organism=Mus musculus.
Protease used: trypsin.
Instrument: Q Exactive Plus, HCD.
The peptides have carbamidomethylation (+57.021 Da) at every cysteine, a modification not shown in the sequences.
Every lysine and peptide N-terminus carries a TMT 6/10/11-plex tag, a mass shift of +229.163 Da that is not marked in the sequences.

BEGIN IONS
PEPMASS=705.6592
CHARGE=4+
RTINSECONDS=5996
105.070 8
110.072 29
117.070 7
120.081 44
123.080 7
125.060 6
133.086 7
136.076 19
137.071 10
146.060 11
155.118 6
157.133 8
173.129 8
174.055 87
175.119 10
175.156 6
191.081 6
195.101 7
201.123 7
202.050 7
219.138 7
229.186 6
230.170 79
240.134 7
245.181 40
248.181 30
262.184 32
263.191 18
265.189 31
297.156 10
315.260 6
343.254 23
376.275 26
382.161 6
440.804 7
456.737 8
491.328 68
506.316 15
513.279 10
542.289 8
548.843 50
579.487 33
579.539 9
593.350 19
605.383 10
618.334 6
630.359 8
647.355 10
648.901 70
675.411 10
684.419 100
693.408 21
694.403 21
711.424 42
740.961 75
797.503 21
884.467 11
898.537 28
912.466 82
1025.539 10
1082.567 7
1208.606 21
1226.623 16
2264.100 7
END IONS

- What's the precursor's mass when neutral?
  2818.608 Da, which is the difference m/z − 1.00728 multiplied by 4.

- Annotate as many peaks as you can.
  y1 +K (376.28); y2+++ +K (245.18); y3++ +F (440.80); y4++ +T (491.33); y5++ +D (548.84); y6++ +L (605.38); y7++ +S (648.90); y8++ +A (684.42); y9++ +L (740.96); y10++ +I (797.50); b1 +L (343.25); b2 +Y (506.32); b3 +S (593.35); b4 +T (694.40); b5 +W(diox) (912.47); b7 +IG (1082.57); b9 +GS (1226.62); y8-H2O++ (675.41); b9-H2O (1208.61); a1 (315.26); a5 (884.47); int. SI-CO (173.13); int. SI (201.12); imm. F (120.08); imm. Y (136.08); tag ion (230.17)

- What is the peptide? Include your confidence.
  LYSTW(diox)IGGSILASLDTFKK
Estimated probability: 90%

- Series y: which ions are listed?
  y1, y2, y3, y4, y5, y6, y7, y8, y9 and y10.

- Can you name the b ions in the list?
  b1, b2, b3, b4, b5, b7 and b9.

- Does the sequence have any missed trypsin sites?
  Cleavage was missed after K18, for a total of 1.

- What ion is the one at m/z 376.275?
  Peak at m/z 376.275, assigned y1: the last residue (K), charge 1+.